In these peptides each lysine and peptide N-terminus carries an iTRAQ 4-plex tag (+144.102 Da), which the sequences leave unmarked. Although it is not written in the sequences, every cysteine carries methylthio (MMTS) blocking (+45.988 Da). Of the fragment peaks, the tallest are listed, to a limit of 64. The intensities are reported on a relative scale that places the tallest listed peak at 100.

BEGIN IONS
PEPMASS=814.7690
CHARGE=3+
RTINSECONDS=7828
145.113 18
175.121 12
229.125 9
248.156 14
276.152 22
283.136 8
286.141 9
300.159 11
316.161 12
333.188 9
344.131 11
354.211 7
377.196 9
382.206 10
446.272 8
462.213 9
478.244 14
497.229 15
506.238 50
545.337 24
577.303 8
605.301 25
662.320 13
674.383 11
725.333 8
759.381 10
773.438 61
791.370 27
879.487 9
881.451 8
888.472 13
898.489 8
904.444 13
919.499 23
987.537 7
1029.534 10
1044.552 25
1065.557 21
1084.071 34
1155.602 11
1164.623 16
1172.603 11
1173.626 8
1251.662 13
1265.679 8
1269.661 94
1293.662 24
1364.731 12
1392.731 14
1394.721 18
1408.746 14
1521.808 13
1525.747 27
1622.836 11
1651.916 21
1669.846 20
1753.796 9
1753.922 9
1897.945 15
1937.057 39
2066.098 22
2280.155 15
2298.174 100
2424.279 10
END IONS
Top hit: MTEVGELLRPQGVDVEVISAR (confidence 99%)
PTMs: only the fixed ones
Formula: C102[13C]3H180N29[15N]O34S
Bond coverage: 18 of 20
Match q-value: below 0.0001
Protein match: DNA-directed RNA polymerase subunit alpha (rpoA, A0A2W1K6M9)
Residues: 1-21
Protein's organism: Acidithiobacillus ferrooxidans
Explained peaks: 175.121 -> y(1), 333.188 -> y(3), 446.272 -> y(4), 545.337 -> y(5), 674.383 -> y(6), 773.438 -> y(7), 888.472 -> y(8), 987.537 -> y(9), 1044.552 -> y(10), 1172.603 -> y(11), 1269.661 -> y(12), 1651.916 -> y(15), 919.499 -> y(17)^2+, 1937.057 -> y(18), 2066.098 -> y(19), 1084.071 -> y(20)^2+, 276.152 -> b(1), 377.196 -> b(2), 506.238 -> b(3), 605.301 -> b(4), 662.320 -> b(5), 791.370 -> b(6), 904.444 -> b(7), 1173.626 -> b(9), 1669.846 -> b(14), 1897.945 -> b(16), 229.125 -> y(2)-17, 316.161 -> y(3)-17, 1155.602 -> y(11)-17, 1251.662 -> y(12)-18, 1408.746 -> y(13)-17, 1521.808 -> y(14)-17, 248.156 -> a(1), 478.244 -> a(3), 577.303 -> a(4), 283.136 -> int. PQG, 382.206 -> int. PQGV, 497.229 -> int. PQGVD

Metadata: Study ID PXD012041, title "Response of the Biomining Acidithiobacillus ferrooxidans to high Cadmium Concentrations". The origin of the sample is Acidithiobacillus ferrooxidans ATCC 53993. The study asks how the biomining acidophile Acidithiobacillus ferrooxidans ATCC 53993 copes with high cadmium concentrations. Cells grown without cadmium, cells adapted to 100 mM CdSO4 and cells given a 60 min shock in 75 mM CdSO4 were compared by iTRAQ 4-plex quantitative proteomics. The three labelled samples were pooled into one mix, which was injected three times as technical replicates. Sample conditions: strain: ATCC 53993; material: cells; itraq mix: control (114), adapted to 100 mM CdSO4 (115), 60 min shock in 75 mM CdSO4 (116). Proteins were proteolysed with trypsin. The mass spectrometer was TripleTOF 5600.